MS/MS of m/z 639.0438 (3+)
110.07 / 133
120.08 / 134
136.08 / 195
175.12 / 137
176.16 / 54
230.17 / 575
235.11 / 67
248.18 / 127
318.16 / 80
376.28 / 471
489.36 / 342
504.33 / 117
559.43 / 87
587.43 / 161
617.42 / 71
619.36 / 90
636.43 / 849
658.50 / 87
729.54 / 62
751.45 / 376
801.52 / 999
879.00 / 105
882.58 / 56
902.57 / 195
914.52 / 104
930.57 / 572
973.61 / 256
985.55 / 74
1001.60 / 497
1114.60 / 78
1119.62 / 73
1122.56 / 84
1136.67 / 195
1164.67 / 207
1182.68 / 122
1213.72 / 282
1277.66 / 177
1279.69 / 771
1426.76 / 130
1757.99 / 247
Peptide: [TMT6plex]-K[TMT6plex]VDEAYN[Deamidated]FLK[TMT6plex]
ID confidence: secure
Elemental formula: C81[13C]12H146N15[15N]3O24; Precursor mass error: +1.3 ppm; Explained intensity: 79%; Bond coverage: 8 of 9; Organism: Staphylococcus aureus; Neutral mass: 1914.110 Da; Residues whose order the peaks leave open: V2-D3
What each peak is: 120.08 (imm. F) | 136.08 (imm. Y) | 230.17 (intact tag) | 235.11 (int. AY) | 376.28 (y_1) | 489.36 (y_2) | 559.43 (a_1) | 587.43 (b_1) | 636.43 (y_3) | 658.50 (a_2) | 751.45 (y_4) | 801.52 (b_3) | 902.57 (a_4) | 914.52 (y_5) | 930.57 (b_4) | 973.61 (a_5) | 985.55 (y_6) | 1001.60 (b_5) | 1114.60 (y_7) | 1136.67 (a_6) | 1164.67 (b_6) | 1279.69 (b_7) | 1426.76 (b_8)

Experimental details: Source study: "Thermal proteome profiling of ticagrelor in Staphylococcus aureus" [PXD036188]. Sample: Staphylococcus aureus. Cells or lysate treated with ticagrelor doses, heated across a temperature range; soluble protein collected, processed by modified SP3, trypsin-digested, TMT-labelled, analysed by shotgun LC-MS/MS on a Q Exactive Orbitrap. Experimental condition: tmt mix: ticagrelor doses and temperatures (2D thermal proteome profiling). The protease here was trypsin. The peptides were measured on Q Exactive.